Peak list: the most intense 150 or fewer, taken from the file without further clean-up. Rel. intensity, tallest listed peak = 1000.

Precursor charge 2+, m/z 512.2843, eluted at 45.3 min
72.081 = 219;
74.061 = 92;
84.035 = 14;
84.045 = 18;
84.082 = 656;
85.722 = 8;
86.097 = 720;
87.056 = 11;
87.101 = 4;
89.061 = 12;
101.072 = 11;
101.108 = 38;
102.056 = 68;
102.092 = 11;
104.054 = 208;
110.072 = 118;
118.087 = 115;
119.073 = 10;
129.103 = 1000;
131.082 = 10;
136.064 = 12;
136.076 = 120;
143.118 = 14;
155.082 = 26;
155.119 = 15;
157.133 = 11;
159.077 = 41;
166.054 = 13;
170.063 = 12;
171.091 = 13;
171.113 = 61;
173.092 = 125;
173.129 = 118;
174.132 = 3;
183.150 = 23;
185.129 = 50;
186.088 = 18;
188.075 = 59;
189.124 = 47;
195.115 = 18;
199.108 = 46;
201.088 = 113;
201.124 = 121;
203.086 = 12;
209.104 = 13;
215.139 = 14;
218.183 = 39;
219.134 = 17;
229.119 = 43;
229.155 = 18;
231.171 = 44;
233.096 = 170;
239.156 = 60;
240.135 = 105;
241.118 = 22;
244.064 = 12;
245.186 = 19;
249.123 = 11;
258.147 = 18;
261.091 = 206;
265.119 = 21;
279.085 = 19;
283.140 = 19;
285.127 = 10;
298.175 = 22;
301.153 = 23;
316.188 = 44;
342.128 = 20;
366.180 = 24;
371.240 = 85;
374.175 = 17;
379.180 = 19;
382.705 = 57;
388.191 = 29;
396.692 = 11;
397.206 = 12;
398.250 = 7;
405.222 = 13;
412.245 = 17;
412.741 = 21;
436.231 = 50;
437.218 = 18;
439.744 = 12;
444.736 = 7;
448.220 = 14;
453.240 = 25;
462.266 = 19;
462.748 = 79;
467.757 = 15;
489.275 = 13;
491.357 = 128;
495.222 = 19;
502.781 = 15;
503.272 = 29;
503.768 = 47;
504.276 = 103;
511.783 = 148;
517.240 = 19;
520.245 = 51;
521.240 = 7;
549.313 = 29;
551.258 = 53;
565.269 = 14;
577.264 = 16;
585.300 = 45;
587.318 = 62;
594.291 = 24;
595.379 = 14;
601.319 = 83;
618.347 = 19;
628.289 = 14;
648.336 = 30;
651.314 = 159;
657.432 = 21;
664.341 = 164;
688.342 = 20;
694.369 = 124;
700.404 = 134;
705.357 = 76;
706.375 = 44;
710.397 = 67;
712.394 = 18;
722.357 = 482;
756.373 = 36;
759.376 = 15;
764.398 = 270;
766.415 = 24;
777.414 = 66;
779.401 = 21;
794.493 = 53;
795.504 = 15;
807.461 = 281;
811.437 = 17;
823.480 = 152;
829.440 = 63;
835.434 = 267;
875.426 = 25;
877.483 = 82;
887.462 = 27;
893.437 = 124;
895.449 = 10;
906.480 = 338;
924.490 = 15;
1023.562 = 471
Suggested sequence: AELDRHLAV (99%)
PTMs: none
Error: +3.1 ppm
Explained intensity: 35%
Cleavages seen: 7 of 8
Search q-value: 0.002
Precursor neutral mass: 1022.554 Da
Stretches of unproven order: A1-E2
Assignments:
mz,ion
118.087,y1
189.124,y2
595.379,y5
710.397,y6
823.480,y7
412.245,y7^2
201.088,b2
585.300,b5
722.357,b6
835.434,b7
906.480,b8
171.113,y2-H2O
467.757,y8-H2O^2
444.736,b8-H2O^2
173.092,a2
694.369,a6
503.272,precursor-H2O^2
503.768,precursor-NH3^2
1023.562,precursor
72.081,immonium V
84.045,immonium E-H2O
86.097,immonium L/I
102.056,immonium E
110.072,immonium H
87.101,immonium L/I+i
Likely co-fragmented peptide: KEFDGKSLV (2+), giving y2 231.171, b2 258.147, b4 520.245, b5 577.264, y6 618.347, b6 705.357

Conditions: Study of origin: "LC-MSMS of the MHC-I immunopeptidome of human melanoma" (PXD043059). The sample analysed here came from Homo sapiens. The sample: extract: MHC class I immunoprecipitated peptides. The peptides were not produced by a protease digestion step. The peptides were measured on orbitrap.